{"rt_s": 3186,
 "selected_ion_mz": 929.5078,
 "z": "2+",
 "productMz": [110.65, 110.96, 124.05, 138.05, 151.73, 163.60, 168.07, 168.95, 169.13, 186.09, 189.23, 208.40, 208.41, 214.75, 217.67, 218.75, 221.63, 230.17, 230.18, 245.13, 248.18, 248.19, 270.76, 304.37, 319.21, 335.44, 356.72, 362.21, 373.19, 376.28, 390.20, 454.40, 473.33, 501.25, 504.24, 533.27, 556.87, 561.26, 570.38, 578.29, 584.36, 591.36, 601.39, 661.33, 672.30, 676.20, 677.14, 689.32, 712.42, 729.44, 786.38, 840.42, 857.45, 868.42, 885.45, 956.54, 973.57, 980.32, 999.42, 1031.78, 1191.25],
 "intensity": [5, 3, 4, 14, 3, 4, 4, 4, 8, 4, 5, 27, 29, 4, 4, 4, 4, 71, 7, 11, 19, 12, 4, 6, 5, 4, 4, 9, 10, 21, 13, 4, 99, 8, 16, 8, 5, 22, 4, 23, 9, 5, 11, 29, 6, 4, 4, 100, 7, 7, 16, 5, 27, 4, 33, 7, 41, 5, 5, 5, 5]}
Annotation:
* 376.28 = y1
* 473.33 = y2
* 601.39 = y3
* 729.44 = y4
* 973.57 = y6
* 390.20 = b1
* 504.24 = b2
* 561.26 = b3
* 689.32 = b4
* 786.38 = b5
* 885.45 = b6
* 584.36 = y3-17
* 712.42 = y4-17
* 956.54 = y6-17
* 672.30 = b4-17
* 868.42 = b6-17
* 362.21 = a1
* 533.27 = a3
* 661.33 = a4
* 857.45 = a6
* 186.09 = internal-GQ
* 245.13 = internal-PF
* 373.19 = internal-PFQ
* 501.25 = internal-PFQQ
* 230.17 = intact tag
Sequence: (tmt)-C(cam)NGQPVPFQQPK(tmt) [secure, 99%]
Monoisotopic mass: 1856.9973 Da | Error: +2.0 ppm | Explained intensity: 69% | Organism: Homo sapiens | Order taken from the database: P7-F8

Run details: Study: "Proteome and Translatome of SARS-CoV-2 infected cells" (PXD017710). Species: Homo sapiens. Recorded for this sample: run type: fraction series; material: cells; fraction: 6. The sample was digested using trypsin. The instrument was Q Exactive HF, and the fragmentation method was HCD.